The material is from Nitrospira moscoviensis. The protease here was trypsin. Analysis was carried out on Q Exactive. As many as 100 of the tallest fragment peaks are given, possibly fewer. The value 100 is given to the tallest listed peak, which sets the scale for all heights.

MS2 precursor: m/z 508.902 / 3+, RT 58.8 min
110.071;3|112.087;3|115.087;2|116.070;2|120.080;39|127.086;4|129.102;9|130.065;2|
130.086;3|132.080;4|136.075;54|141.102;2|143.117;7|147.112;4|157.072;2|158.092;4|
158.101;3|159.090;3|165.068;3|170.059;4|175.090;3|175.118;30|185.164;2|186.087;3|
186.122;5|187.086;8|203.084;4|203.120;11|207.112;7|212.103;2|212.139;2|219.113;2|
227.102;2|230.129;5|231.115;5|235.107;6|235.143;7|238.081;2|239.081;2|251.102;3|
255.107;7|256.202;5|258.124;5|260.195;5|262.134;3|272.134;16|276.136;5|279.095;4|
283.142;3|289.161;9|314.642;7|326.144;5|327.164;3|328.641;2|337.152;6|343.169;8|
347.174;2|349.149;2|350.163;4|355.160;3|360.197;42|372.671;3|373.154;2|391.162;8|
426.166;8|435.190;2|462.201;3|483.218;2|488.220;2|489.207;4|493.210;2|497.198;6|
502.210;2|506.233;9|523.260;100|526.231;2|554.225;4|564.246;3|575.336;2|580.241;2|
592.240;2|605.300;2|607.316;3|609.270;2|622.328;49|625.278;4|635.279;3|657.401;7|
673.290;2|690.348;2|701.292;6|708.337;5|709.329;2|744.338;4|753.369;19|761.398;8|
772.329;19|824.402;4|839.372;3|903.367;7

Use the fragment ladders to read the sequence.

The precursor ion at m/z 508.902 carries charge 3+, so its neutral mass is 1523.684 Da.

y series, read from the C-terminus, beginning at water plus a proton (19.018):
y1 175.118: +156.100 = R
y2 289.161: +114.043 = N
y3 360.197: +71.036 = A
y4 523.260: +163.063 = Y
y5 622.328: +99.068 = V
y6 753.369: +131.041 = M
y7 824.402: +71.033 = A
Taking the last y ion from MH+ leaves 700.29 = an open gap

b series from the N-terminal end, starting value H+ (1.007):
b2 276.136: +275.129 = a gap that fits F + Q, or K + M(+15.99) (order open)
b3 391.162: +115.026 = D
b4 554.225: +163.063 = Y
b5 701.292: +147.067 = F
b6 772.329: +71.037 = A
b7 903.367: +131.038 = M

From these steps alone: <275.129>DYFAMVYANR.

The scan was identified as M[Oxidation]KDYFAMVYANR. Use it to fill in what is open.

The gap of 275.129 is M[Oxidation]K, calculated 275.130.
Total: 1523.690 Da calculated, 1523.684 Da from the precursor.

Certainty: very strong
Peak annotations: 112.087 [immonium R-NH3] | 120.080 [immonium F] | 136.075 [immonium Y] | 158.092 [y1-NH3] | 175.090 [AM-CO internal] | 175.118 [y1] | 186.087 [AN internal] | 203.084 [AM internal] | 203.120 [MV-CO internal] | 207.112 [YA-CO internal] | 212.139 [b2-CH4SO] | 219.113 [FA internal] | 231.115 [MV internal] | 235.107 [YA internal] | 251.102 [DY-CO internal] | 258.124 [b2-H2O] | 262.134 [y4^2] | 272.134 [y2-NH3] | 276.136 [b2] | 279.095 [DY internal] | 289.161 [y2] | 327.164 [b3-CH4SO] | 343.169 [y3-NH3] | 349.149 [YAN internal] | 360.197 [y3] | 373.154 [b3-H2O] | 391.162 [b3] | 426.166 [DYF internal] | 493.210 [b8-NH3^2] | 497.198 [DYFA internal] | 506.233 [y4-NH3] | 523.260 [y4] | 526.231 [a4] | 554.225 [b4] | 605.300 [y5-NH3] | 622.328 [y5] | 625.278 [y10^2] | 701.292 [b5] | 744.338 [a6] | 753.369 [y6] | 772.329 [b6] | 824.402 [y7] | 839.372 [b7-CH4SO] | 903.367 [b7]